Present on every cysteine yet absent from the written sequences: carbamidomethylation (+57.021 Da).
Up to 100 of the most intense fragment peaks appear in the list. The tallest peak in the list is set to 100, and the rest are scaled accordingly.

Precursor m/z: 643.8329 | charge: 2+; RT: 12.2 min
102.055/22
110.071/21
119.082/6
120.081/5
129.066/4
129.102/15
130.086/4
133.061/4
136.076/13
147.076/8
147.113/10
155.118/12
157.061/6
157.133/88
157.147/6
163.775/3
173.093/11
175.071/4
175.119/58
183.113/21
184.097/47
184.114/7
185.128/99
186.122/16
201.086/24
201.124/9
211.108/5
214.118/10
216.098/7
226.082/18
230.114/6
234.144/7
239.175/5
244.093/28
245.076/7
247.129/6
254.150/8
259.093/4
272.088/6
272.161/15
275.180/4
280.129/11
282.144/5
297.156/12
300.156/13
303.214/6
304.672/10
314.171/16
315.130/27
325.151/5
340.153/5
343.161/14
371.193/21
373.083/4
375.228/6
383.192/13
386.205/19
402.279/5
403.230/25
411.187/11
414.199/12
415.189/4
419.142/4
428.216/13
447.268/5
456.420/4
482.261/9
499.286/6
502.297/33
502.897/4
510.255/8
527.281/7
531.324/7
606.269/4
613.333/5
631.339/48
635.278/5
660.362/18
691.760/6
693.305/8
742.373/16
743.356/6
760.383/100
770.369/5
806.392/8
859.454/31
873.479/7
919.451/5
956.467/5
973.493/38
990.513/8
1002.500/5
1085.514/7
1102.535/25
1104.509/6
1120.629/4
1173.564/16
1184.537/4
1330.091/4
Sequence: IAENVEEVK[Succinyl]R (confidence 99%)
Modified residues: succinylation on K9; Elemental formula: C54H91N15O21; Precursor error: -0.1 ppm; Bonds covered: 9 of 9; From protein: Syntaxin-1A (Stx1a, O35526); Position in protein: 47-56; Organism: Mus musculus
Fragment ions:
175.12  y1
403.23  y2
502.30  y3
631.34  y4
760.38  y5
859.45  y6
973.49  y7
1102.54  y8
1173.56  y9
185.13  b2
314.17  b3
428.22  b4
527.28  b5
386.21  y2-NH3
613.33  y4-H2O
742.37  y5-H2O
743.36  y5-NH3
956.47  y7-NH3
1085.51  y8-NH3
411.19  b4-NH3
510.26  b5-NH3
157.13  a2
499.29  a5
173.09  AE-CO internal
186.12  NV-CO internal
201.09  AE internal
214.12  NV internal
216.10  EN-CO internal
226.08  EN-H2O internal
244.09  EN internal
259.09  EE internal
315.13  AEN internal
325.15  ENV-H2O internal
343.16  ENV internal
414.20  AENV internal
102.06  immonium E

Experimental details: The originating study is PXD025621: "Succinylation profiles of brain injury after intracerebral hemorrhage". Sample from Mus musculus. Experimental condition: strain: C57BL/6; material: brain tissue; treatment: sham (saline injection); time: 3 days after surgery; extract: succinyllysine-enriched peptides. Proteins were cut into peptides with trypsin. Data were collected with HCD fragmentation on Q Exactive HF.